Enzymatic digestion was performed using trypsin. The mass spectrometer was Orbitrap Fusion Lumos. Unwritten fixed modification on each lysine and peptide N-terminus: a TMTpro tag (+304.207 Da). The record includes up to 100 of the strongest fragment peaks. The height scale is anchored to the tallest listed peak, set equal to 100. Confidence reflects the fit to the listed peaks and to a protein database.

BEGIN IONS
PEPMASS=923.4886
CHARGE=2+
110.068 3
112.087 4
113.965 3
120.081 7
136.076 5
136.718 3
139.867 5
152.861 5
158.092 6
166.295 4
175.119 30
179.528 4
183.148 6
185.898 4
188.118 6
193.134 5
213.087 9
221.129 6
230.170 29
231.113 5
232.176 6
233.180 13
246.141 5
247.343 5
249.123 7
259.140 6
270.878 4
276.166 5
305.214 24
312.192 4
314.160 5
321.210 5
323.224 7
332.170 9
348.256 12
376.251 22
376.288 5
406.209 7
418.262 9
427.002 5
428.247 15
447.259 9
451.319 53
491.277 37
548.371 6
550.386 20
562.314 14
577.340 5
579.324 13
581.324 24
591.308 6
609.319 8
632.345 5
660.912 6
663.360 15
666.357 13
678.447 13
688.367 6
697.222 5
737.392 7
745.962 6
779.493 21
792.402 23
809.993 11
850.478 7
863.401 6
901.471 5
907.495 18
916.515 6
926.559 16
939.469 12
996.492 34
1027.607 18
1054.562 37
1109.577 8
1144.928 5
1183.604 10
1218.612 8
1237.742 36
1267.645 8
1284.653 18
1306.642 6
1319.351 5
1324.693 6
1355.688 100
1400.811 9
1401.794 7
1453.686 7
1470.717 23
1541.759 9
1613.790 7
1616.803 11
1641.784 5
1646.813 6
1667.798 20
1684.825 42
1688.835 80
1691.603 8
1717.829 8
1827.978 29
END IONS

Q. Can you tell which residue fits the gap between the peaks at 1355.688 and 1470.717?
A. Gap of 115.029 observed, consistent with residue mass 115.027 for asparagine (N) with deamidation.

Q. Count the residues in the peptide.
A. The peptide has 15 residues.

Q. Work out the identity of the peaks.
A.
175.119  y1 +R
276.166  y2 +T
579.324  y5 +GVF
666.357  y6 +S
737.392  y7 +A
850.478  y8 +L
907.495  y9 +G
1054.562  y10 +F
1183.604  y11 +E
1284.653  y12 +T
1355.688  y13 +A
1470.717  y14 +N(+0.98)
376.251  b1 +A
491.277  b2 +N(+0.98)
562.314  b3 +A
663.360  b4 +T
792.402  b5 +E
939.469  b6 +F
996.492  b7 +G
1109.577  b8 +L
1267.645  b10 +AS
158.092  y1-17
259.140  y2-17
406.209  y3-17
1453.686  y14-17
348.256  a1
112.087  Imm-R-17
120.081  Imm-F
305.214  intact tag

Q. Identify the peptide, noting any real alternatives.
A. AN(+0.98)ATEFGLASGVFTR
Probability: 0.99
Also possible: -

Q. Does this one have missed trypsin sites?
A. No.